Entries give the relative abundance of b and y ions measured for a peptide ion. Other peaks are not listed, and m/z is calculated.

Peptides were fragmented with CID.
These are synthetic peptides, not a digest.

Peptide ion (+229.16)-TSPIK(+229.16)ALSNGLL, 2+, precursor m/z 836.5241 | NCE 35
331.218 ... 0.050 "b1"
418.250 ... 0.060 "b2"
515.303 ... 0.020 "b3"
528.845 ... 0.170 "b6^2"
585.387 ... 0.300 "b7^2"
616.366 ... 0.010 "y6"
628.387 ... 0.180 "b4"
671.419 ... 0.010 "y11^2"
685.924 ... 0.250 "b9^2"
687.404 ... 0.030 "y7"
714.435 ... 0.750 "b10^2"
770.977 ... 1.000 "b11^2"
985.645 ... 0.080 "b5"
1044.661 ... 0.060 "y8"
1056.682 ... 0.050 "b6"
1157.745 ... 0.010 "y9"
1169.766 ... 0.070 "b7"
1254.798 ... 0.120 "y10"
1256.798 ... 0.030 "b8"
1341.830 ... 0.070 "y11"

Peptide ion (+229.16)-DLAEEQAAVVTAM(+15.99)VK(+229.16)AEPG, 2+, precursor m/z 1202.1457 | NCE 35
345.197 ... 0.049 "b1"
458.281 ... 0.061 "b2"
529.318 ... 0.061 "b3"
658.361 ... 0.073 "b4"
730.430 ... 0.085 "y5"
787.404 ... 0.134 "b5"
829.498 ... 0.049 "y6"
915.462 ... 0.146 "b6"
937.990 ... 0.012 "y16^2"
973.509 ... 0.024 "y17^2"
976.534 ... 0.085 "y7"
986.499 ... 0.244 "b7"
1016.063 ... 0.256 "b15^2"
1030.051 ... 0.061 "y18^2"
1047.571 ... 0.085 "y8"
1051.582 ... 0.256 "b16^2"
1057.536 ... 0.366 "b8"
1116.103 ... 1.000 "b17^2"
1148.618 ... 0.219 "y9"
1156.605 ... 0.390 "b9"
1164.630 ... 0.195 "b18^2"
1247.687 ... 0.159 "y10"
1255.673 ... 0.256 "b10"
1346.755 ... 0.085 "y11"
1356.721 ... 0.049 "b11"
1417.792 ... 0.073 "y12"
1427.758 ... 0.037 "b12"
1488.829 ... 0.037 "y13"
1574.793 ... 0.061 "b13"
1616.888 ... 0.049 "y14"
1673.862 ... 0.024 "b14"
1745.931 ... 0.024 "y15"
1874.973 ... 0.012 "y16"
1946.010 ... 0.024 "y17"

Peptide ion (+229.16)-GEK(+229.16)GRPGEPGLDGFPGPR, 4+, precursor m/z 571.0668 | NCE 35
213.627 ... 0.020 "y4^2"
329.193 ... 0.030 "y3"
387.250 ... 0.020 "b3^2"
415.760 ... 0.030 "b4^2"
416.234 ... 0.020 "b2"
423.915 ... 0.470 "b8^3"
426.246 ... 0.200 "y4"
456.266 ... 0.020 "b9^3"
458.238 ... 0.010 "y9^2"
475.273 ... 0.060 "b10^3"
484.585 ... 0.010 "y14^3"
493.811 ... 0.030 "b5^2"
503.592 ... 0.100 "y15^3"
506.764 ... 0.060 "y10^2"
512.968 ... 0.090 "b11^3"
542.337 ... 0.040 "b6^2"
551.310 ... 1.000 "b12^3"
619.340 ... 0.270 "b14^3"
622.678 ... 0.020 "y16^3"
630.336 ... 0.290 "y6"
635.369 ... 0.060 "b8^2"
648.323 ... 0.030 "y13^2"
651.691 ... 0.040 "b15^3"
665.692 ... 0.020 "y17^3"
670.698 ... 0.060 "b16^3"
703.049 ... 0.070 "b17^3"
712.407 ... 0.060 "b10^2"
745.363 ... 0.090 "y7"
754.884 ... 0.010 "y15^2"
768.949 ... 0.030 "b11^2"
826.462 ... 0.030 "b12^2"
854.973 ... 0.160 "b13^2"
858.447 ... 0.020 "y8"
915.468 ... 0.010 "y9"
928.507 ... 0.060 "b14^2"
1012.521 ... 0.100 "y10"

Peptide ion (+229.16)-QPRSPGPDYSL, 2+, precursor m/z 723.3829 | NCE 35
358.229 ... 0.120 "b1"
475.274 ... 0.020 "b7^2"
497.224 ... 0.050 "y4"
532.788 ... 1.000 "b8^2"
594.277 ... 0.030 "y5"
611.383 ... 0.030 "b3"
614.320 ... 0.050 "b9^2"
657.836 ... 0.070 "b10^2"
698.415 ... 0.030 "b4"
748.351 ... 0.060 "y7"
835.383 ... 0.050 "y8"
852.489 ... 0.010 "b6"
1064.569 ... 0.010 "b8"
1088.537 ... 0.180 "y10"

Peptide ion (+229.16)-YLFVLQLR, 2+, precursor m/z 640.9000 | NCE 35
288.203 ... 0.050 "y2"
393.234 ... 0.700 "b1"
416.262 ... 0.080 "y3"
444.787 ... 0.020 "y7^2"
506.318 ... 0.660 "b2"
529.346 ... 0.230 "y4"
628.414 ... 0.240 "y5"
653.386 ... 0.460 "b3"
752.454 ... 1.000 "b4"
775.482 ... 0.900 "y6"
865.539 ... 0.560 "b5"
888.567 ... 0.890 "y7"
993.597 ... 0.670 "b6"
1106.681 ... 0.290 "b7"

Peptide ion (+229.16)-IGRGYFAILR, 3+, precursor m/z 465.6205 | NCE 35
175.119 ... 0.180 "y1"
278.692 ... 0.200 "b3^2"
288.203 ... 0.050 "y2"
307.203 ... 0.040 "b4^2"
310.200 ... 0.020 "y5^2"
343.254 ... 0.020 "b1"
388.734 ... 0.040 "b5^2"
400.276 ... 0.050 "b2"
401.287 ... 0.130 "y3"
472.324 ... 0.240 "y4"
497.787 ... 0.240 "b7^2"
498.293 ... 0.160 "y8^2"
526.804 ... 0.080 "y9^2"
554.329 ... 1.000 "b8^2"
610.871 ... 0.500 "b9^2"
613.398 ... 0.010 "b4"
619.393 ... 0.630 "y5"
782.456 ... 0.030 "y6"
839.477 ... 0.110 "y7"
994.567 ... 0.050 "b7"
995.578 ... 0.030 "y8"
1107.651 ... 0.040 "b8"

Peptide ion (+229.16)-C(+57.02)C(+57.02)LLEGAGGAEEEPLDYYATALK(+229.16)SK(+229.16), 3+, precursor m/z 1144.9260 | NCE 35
376.276 ... 0.333 "y1"
390.201 ... 0.089 "b1"
410.786 ... 0.044 "y3^2"
463.308 ... 0.333 "y2"
467.328 ... 0.089 "y4^2"
502.847 ... 0.022 "y5^2"
550.232 ... 0.200 "b2"
553.371 ... 0.111 "y6^2"
588.889 ... 0.178 "y7^2"
663.316 ... 0.356 "b3"
670.421 ... 0.200 "y8^2"
751.953 ... 0.978 "y9^2"
776.400 ... 0.622 "b4"
809.466 ... 0.111 "y10^2"
820.566 ... 0.467 "y3"
905.442 ... 0.978 "b5"
914.535 ... 0.800 "y12^2"
933.650 ... 0.578 "y4"
962.464 ... 0.489 "b6"
979.056 ... 0.400 "y13^2"
1004.687 ... 0.467 "y5"
1033.501 ... 0.867 "b7"
1043.577 ... 0.333 "y14^2"
1090.522 ... 0.444 "b8"
1105.734 ... 0.667 "y6"
1108.099 ... 0.667 "y15^2"
1147.544 ... 0.089 "b9"
1172.128 ... 0.156 "y17^2"
1176.772 ... 0.533 "y7"
1200.639 ... 0.733 "y18^2"
1218.581 ... 0.356 "b10"
1236.157 ... 0.222 "y19^2"
1264.668 ... 1.000 "y20^2"
1329.189 ... 0.267 "y21^2"
1339.835 ... 0.422 "y8"
1347.623 ... 0.489 "b11"
1385.731 ... 0.222 "y22^2"
1442.273 ... 0.111 "y23^2"
1476.666 ... 0.333 "b12"
1485.735 ... 0.622 "b23^2"
1502.898 ... 0.378 "y9"
1529.251 ... 0.133 "b24^2"
1605.709 ... 0.978 "b13"
1617.925 ... 0.200 "y10"
1702.761 ... 0.022 "b14"
1731.009 ... 0.089 "y11"
1815.845 ... 0.044 "b15"
1828.062 ... 0.289 "y12"
1930.872 ... 0.489 "b16"
1957.105 ... 0.067 "y13"

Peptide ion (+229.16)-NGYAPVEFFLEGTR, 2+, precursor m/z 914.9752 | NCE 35
333.188 ... 0.170 "y3"
344.213 ... 0.140 "b1"
401.235 ... 0.180 "b2"
462.231 ... 0.030 "y4"
549.285 ... 0.010 "y9^2"
564.298 ... 0.610 "b3"
575.315 ... 0.040 "y5"
635.335 ... 0.680 "b4"
722.383 ... 0.080 "y6"
732.388 ... 0.030 "b5"
831.456 ... 0.150 "b6"
869.452 ... 0.400 "y7"
960.499 ... 0.330 "b7"
998.494 ... 0.100 "y8"
1097.563 ... 0.030 "y9"
1107.567 ... 0.190 "b8"
1194.615 ... 1.000 "y10"
1254.636 ... 0.170 "b9"
1265.652 ... 0.510 "y11"
1367.720 ... 0.120 "b10"
1428.716 ... 0.130 "y12"
1485.737 ... 0.260 "y13"
1496.762 ... 0.280 "b11"
1553.784 ... 0.030 "b12"
1654.831 ... 0.070 "b13"

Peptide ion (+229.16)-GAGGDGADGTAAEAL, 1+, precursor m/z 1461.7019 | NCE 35
472.272 ... 0.030 "b4"
587.299 ... 0.580 "b5"
644.320 ... 0.050 "b6"
715.357 ... 0.080 "b7"
830.384 ... 1.000 "b8"
887.406 ... 0.050 "b9"
988.453 ... 0.140 "b10"
1059.490 ... 0.210 "b11"
1130.528 ... 0.250 "b12"
1259.570 ... 0.540 "b13"
1330.607 ... 0.350 "b14"